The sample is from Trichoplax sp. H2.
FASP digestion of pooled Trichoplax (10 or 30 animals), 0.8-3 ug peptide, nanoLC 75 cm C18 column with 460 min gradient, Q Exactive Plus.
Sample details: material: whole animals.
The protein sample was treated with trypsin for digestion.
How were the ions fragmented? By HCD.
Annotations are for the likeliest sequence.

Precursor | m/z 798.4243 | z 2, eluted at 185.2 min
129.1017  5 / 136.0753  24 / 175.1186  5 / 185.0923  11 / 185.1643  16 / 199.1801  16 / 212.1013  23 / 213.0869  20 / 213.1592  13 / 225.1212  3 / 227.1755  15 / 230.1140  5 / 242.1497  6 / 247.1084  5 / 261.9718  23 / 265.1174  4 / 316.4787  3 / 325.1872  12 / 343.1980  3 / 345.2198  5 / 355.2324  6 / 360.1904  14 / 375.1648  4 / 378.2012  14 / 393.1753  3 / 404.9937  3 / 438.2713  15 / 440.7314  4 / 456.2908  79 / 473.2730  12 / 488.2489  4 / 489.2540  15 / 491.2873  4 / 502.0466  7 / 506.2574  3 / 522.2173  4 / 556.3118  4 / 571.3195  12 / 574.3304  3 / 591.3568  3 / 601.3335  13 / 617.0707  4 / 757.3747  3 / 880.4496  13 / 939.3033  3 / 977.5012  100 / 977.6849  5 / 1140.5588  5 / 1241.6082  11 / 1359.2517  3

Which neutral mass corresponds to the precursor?
M = (m/z − 1.00728) × 2 = 1594.834 Da.

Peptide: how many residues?
14 amino acid residues.

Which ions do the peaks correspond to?
977.5012 y9, 456.2908 y4, 136.0753 Y immonium, 212.1013 internal QT-H2O, 213.0869 internal PD, 199.1801 a2, 489.2540 y9++, 227.1755 b2, 438.2713 b4-H2O, 880.4496 y8, 601.3335 b5-H2O, 325.1872 internal LQT-H2O, 571.3195 y5, 1241.6082 y11, 185.0923 internal PD-CO, 242.1497 internal LQ, 355.2324 b3, 1140.5588 b10, 175.1186 y1, 230.1140 internal QT, 247.1084 internal TY-H2O, 375.1648 internal QTY-H2O, 522.2173 internal PPPDD, 265.1174 internal TY, 440.7314 y8++, 506.2574 internal LQTY, 343.1980 internal LQT, 393.1753 internal QTY

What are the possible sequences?
- LLQTYPPPDDPAIR, 0.99

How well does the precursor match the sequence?
Since the calculated m/z is 798.4250, the error works out to -0.9 ppm.